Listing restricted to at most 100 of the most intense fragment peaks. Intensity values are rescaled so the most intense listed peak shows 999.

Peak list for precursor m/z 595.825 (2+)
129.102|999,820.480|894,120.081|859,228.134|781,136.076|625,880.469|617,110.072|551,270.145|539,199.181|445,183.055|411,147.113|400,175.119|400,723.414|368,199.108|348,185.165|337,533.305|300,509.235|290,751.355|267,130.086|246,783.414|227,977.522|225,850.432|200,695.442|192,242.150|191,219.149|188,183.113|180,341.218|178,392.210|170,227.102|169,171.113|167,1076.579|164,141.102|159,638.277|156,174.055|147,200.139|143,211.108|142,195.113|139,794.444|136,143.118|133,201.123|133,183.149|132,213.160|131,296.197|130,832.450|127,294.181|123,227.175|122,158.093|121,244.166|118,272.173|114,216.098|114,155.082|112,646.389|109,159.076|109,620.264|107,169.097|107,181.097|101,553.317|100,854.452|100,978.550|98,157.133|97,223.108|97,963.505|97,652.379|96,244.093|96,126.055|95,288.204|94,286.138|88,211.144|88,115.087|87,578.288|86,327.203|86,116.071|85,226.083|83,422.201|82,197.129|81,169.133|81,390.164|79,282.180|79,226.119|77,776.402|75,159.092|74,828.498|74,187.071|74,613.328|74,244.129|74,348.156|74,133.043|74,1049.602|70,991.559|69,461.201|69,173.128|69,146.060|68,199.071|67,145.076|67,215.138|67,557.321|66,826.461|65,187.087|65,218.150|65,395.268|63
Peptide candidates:
1. LNIVIESGW[Dioxidation]K, probability 75%
2. LNLVIESGW[Dioxidation]K, probability 10%
3. LNLVLESGW[Dioxidation]K, probability 10%
Leucine and isoleucine cannot be told apart here.
Precursor neutral mass: 1189.635 Da
Ions assigned for the first candidate:
- y1-H2O, 129.102
- y1-NH3, 130.086
- y1, 147.113
- immonium W, 159.092
- a2, 200.139
- b2-NH3, 211.108
- b2, 228.134
- b3, 341.218
- y2-NH3, 348.156
- y3, 422.201
- y4, 509.235
- y5-H2O, 620.264
- y5, 638.277
- y6, 751.355
- b8, 826.461
- y7, 850.432
- y8, 963.505

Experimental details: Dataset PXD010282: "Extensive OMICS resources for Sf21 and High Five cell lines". Species in the dataset: Spodoptera frugiperda and Trichoplusia ni. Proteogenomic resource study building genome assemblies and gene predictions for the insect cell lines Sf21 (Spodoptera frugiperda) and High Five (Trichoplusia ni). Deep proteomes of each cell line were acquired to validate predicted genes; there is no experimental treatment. The sample: strain: Sf21; material: cells; extract: tryptic peptides, high pH reversed-phase prefractionated; method: MaxQuant Andromeda peak list, HCD FTMS. Proteolytic enzyme: trypsin. The software merged each recognised isotope cluster into one peak at charge 1.